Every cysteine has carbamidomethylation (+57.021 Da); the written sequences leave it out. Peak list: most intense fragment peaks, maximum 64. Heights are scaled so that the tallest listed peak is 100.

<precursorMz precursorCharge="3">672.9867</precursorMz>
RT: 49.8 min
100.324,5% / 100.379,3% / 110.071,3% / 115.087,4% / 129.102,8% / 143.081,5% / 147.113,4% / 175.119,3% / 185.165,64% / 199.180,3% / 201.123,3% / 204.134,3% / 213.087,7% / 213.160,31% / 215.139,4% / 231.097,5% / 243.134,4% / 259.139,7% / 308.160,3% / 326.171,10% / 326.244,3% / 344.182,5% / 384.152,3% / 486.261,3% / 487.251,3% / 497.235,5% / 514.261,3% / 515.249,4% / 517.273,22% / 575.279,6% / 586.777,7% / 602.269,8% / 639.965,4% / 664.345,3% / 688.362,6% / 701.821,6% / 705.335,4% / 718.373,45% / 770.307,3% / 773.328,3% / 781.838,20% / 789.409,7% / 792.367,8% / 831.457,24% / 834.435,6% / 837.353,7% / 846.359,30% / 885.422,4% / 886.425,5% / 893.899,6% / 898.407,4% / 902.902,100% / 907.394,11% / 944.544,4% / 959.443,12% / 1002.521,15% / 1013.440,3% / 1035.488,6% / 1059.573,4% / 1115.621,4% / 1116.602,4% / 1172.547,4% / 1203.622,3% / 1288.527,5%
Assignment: VILECTEHKDSGMPGTSR, 99%
Modified residues: only the fixed ones; Formula: C82H137N25O30S2; Theoretical neutral mass: 2015.9405 Da; Precursor error: -1.1 ppm; Cleavages seen: 12 of 17; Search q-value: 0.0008; Measured neutral mass: 2015.938 Da; Specificity: one end was not made by the enzyme
Explained peaks: 175.119: y1, 517.273: y5, 259.139: y5^2+, 705.335: y7, 792.367: y8, 907.394: y9, 1035.488: y10, 1172.547: y11, 586.777: y11^2+, 701.821: y13^2+, 781.838: y14^2+, 846.359: y15^2+, 902.902: y16^2+, 602.269: y16^3+, 959.443: y17^2+, 639.965: y17^3+, 213.160: b2, 326.244: b3, 773.328: y14-NH3^2+, 837.353: y15-H2O^2+, 893.899: y16-H2O^2+, 185.165: a2, 213.087: int(TE-H2O), 215.139: int(LE-CO), 231.097: int(TE), 243.134: int(LE), 110.071: imm. H

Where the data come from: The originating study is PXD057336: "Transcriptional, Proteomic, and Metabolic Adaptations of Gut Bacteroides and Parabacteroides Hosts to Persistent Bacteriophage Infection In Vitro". Digestion protease: trypsin. Spectra from Orbitrap Exploris 480, fragmentation method HCD.